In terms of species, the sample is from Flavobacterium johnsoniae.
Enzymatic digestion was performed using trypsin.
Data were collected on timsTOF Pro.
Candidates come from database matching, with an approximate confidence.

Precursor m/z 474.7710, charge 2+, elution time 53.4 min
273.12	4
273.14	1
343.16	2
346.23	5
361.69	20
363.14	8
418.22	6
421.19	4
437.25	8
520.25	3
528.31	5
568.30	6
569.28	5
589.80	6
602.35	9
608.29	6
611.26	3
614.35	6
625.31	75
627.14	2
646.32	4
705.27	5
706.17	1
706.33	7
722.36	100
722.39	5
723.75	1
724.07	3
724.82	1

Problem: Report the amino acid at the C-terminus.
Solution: That is arginine (R).

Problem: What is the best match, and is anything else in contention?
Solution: LLPGMYVR (0.99)

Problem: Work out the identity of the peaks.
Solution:
437.25 y3 +YVR
568.30 y4 +M
625.31 y5 +G
722.36 y6 +P
361.69 y6++
418.22 y7++ +L
608.29 y5-NH3

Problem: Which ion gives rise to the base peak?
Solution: m/z 722.36: y6, the last 6 residues (PGMYVR), charge 1+.

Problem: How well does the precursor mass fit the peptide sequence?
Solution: Using the theoretical m/z of 474.7704, one obtains an error of +1.3 ppm.

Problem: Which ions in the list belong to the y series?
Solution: y3, y4, y5, y6 and y7.